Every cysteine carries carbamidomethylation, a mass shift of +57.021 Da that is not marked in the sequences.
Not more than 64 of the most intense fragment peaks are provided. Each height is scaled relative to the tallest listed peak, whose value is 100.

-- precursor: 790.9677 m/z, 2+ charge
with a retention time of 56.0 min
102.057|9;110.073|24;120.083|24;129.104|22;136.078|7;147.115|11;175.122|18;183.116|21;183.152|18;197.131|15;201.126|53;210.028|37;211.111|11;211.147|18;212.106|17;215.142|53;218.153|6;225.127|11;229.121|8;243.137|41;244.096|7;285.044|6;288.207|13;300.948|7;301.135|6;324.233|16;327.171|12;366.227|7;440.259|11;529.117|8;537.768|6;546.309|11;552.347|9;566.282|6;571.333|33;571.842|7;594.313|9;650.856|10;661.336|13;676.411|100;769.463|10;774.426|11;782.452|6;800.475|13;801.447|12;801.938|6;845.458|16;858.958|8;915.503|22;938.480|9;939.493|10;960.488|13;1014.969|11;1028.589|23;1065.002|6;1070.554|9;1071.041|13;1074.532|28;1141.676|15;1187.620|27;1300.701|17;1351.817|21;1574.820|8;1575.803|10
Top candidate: [Carbamyl]-SVPILLDTKGPEIR
Match confidence: 85%
Modifications: carbamylation on the N-terminus | Molecular formula: C70H121N19O22 | Error: +17.4 ppm | Share of listed intensity explained: 32% | From protein: Pyruvate kinase (pyk, A0A1D2LXA8) | Protein's organism: Brochothrix thermosphacta
Annotation: {"175.122": "y1+", "288.207": "y2+", "571.333": "y5+", "800.475": "y7+", "915.503": "y8+", "1028.589": "y9+", "1141.676": "y10+", "1351.817": "y12+", "676.411": "y12++", "327.171": "b3+", "440.259": "b4+", "212.106": "b2-H2O+", "782.452": "p-NH3++", "324.233": "int(PIL)", "552.347": "int(PILLD)", "102.057": "imm. E"}

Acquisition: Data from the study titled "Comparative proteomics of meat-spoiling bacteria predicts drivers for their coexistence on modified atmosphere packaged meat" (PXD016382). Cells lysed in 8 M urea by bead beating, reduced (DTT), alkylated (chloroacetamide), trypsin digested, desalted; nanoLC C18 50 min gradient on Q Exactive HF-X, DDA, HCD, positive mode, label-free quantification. The sample: material: bacterial cells; medium: meat simulation medium; time: exponential growth phase. Digestion protease: trypsin. The spectra come from Q Exactive HF-X, and fragmentation was by HCD.